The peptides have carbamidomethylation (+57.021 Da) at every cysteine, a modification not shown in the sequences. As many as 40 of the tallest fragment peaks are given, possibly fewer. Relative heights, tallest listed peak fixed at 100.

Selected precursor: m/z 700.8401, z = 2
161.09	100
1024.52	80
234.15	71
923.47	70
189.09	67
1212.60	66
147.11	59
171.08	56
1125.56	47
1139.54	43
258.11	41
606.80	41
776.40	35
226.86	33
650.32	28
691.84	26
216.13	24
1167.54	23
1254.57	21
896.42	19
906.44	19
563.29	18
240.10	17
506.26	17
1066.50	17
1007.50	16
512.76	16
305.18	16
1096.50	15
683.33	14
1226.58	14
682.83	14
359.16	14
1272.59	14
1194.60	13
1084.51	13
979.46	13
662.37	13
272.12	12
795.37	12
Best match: TSSTTFNRGGSASK
Match probability: 99%
PTMs: none
Calculated mass: 1399.6692 Da
Error: -2.5 ppm
Explained intensity: 84%
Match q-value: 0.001
Specificity: one end was not made by the enzyme
Order not shown by the fragments: G9-S11
Ion assignments: 147.11 = y1, 161.09 = a2, 171.08 = b2-H2O, 189.09 = b2, 216.13 = y2-H2O, 234.15 = y2, 258.11 = b3-H2O, 305.18 = y3, 359.16 = b4-H2O, 506.26 = y6, 512.76 = y10^2+, 563.29 = y11^2+, 606.80 = y12^2+, 650.32 = y13^2+, 662.37 = y7, 691.84 = precursor-H2O^2+, 776.40 = y8, 906.44 = y9-NH3, 923.47 = y9, 1007.50 = y10-NH3, 1024.52 = y10, 1096.50 = b11, 1125.56 = y11, 1139.54 = a12, 1167.54 = b12, 1212.60 = y12, 1226.58 = a13, 1254.57 = b13

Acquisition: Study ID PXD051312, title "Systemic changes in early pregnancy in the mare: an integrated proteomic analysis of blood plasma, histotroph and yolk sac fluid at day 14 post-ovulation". Sampled organism(s): Equus caballus. Plasma lysed in Na2CO3 with inhibitors, sonicated, urea/thiourea denatured, reduced (DTT), alkylated (iodoacetamide), Lys-C/trypsin digested, lipids precipitated with formic acid, desalted; processed in batches of 12; LC-MS/MS on Orbitrap (Exactive Plus / Exploris 480). Recorded for this sample: health: non-pregnant; time: day 14 post-ovulation. Cleaved with trypsin. The data were collected using HCD fragmentation.